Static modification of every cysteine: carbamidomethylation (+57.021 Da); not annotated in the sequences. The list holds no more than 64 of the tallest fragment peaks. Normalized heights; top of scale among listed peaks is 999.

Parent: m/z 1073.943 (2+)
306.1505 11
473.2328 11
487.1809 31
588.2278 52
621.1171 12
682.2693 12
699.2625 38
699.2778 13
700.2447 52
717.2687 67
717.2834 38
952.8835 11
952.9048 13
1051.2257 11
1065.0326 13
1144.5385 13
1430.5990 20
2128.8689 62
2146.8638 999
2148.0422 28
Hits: {"NEENTEPGAESSENADDPNK": "60%", "anything else": "40%"}
Observed mass: 2145.871 Da
Peak labels:
- y4, 473.2328
- b4, 487.1809
- b5, 588.2278
- b6-H2O, 699.2625
- b6-NH3, 700.2447
- b6, 717.2687
- y14, 1430.5990
- p, 2146.8638

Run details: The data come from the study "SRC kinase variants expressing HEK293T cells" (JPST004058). Sample origin: Homo sapiens. Recorded for this sample: strain: HEK293T; material: cell lysate; extract: TiO2 phosphopeptide enrichment. The protease used was trypsin.